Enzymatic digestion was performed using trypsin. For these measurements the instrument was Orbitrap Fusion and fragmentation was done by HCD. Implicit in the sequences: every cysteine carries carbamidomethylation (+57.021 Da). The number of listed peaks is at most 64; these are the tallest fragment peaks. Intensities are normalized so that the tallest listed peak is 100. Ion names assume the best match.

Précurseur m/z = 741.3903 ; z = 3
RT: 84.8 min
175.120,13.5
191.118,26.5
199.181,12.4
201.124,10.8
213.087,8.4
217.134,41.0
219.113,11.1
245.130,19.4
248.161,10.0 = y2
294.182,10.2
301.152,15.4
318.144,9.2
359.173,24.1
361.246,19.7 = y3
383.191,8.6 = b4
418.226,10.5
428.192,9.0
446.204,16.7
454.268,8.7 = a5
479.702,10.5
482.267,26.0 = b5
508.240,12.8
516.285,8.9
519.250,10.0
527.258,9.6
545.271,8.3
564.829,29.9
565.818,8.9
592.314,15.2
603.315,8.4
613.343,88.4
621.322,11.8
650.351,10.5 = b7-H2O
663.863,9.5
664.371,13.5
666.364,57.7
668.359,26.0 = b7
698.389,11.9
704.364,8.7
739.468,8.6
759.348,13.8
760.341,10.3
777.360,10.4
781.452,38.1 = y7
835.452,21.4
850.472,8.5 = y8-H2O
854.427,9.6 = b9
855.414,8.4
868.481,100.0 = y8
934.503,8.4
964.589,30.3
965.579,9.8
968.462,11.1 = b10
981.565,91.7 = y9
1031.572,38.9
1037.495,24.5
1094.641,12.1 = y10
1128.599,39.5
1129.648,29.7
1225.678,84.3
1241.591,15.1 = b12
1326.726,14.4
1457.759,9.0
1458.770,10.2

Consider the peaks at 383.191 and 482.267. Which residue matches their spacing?
The peaks are 99.076 apart, matching valine (V) with residue mass 99.068.

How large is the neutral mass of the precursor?
Evaluating 3 × (m/z − 1.00728) gives 2221.149 Da.

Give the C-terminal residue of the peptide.
That is lysine (K).

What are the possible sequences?
LGPDVSVGENCIISGSYILTK
Match confidence: 0.99
Competing matches: none found

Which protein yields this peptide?
Fucose-1-phosphate guanylyltransferase (FPGT, O14772), residues 437 to 457.

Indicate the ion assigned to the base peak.
The ion y8 gives the peak at m/z 868.481; it corresponds to the last 8 residues (SGSYILTK), charge 1+.

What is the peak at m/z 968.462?
Identity of m/z 968.462: b10 - the first 10 residues (LGPDVSVGEN), charge 1+.

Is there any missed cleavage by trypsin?
It has none.